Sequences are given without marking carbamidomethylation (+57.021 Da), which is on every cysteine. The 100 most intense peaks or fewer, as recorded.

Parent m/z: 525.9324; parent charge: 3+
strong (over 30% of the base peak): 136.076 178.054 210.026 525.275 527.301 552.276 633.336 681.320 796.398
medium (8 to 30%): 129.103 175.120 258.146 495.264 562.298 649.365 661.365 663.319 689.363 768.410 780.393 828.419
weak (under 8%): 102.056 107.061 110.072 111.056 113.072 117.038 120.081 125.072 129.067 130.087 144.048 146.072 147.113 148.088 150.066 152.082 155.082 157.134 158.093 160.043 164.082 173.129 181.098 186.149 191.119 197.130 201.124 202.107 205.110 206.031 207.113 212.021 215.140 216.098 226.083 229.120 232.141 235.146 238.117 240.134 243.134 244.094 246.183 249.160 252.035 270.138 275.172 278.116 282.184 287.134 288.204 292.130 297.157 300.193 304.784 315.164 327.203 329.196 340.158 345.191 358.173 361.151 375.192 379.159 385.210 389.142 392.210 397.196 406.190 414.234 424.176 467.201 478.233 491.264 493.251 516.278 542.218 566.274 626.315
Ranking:
- KFASGAAYVEGGYQK	99%
Modifications: none
Molecular formula: C72H106N18O22
Precursor mass error: +1.6 ppm
Intensity explained: 47%
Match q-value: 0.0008
Protein: Uncharacterized protein (CHLRE_09g405500v5, A0A2K3DF70)
Location: 21-35
Protein's organism: Chlamydomonas reinhardtii
Precursor neutral mass: 1574.775 Da
Cleavage: one end was not made by the enzyme
Residues the ladder does not order: K1-G5, G12-Y13
Ions assigned:
ion	m/z
y1	147.113
y2	275.172
y4	495.264
y5	552.276
y6	681.320
y7	780.393
b5	491.264
b6	562.298
b7	633.336
b8	796.398
y1-H2O	129.103
y1-NH3	130.087
y2-NH3	258.146
y4-NH3	478.233
y6-H2O	663.319
b3-H2O	329.196
a8	768.410
GA internal	129.067
VE-CO internal	201.124
ASG internal	216.098
EGG-H2O internal	226.083
VE internal	229.120
EGG internal	244.094
GGY internal	278.116
ASGA internal	287.134
YQ internal	292.130
imm E	102.056
imm F	120.081
imm Y	136.076

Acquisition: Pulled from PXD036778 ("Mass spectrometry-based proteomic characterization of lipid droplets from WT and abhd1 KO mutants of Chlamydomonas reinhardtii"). The sample analysed here came from Chlamydomonas reinhardtii. Lipid droplets were isolated from nitrogen-starved Chlamydomonas reinhardtii wild type and two abhd1 insertional knockout mutants. Label-free proteomics compares the LD protein composition between the mutants and wild type, with three replicates each. Experimental condition: material: isolated lipid droplets; treatment: nitrogen starvation; genotype: abhd1-1 knockout. Digestion protease: trypsin. Mass spectrometer used: Q Exactive HF.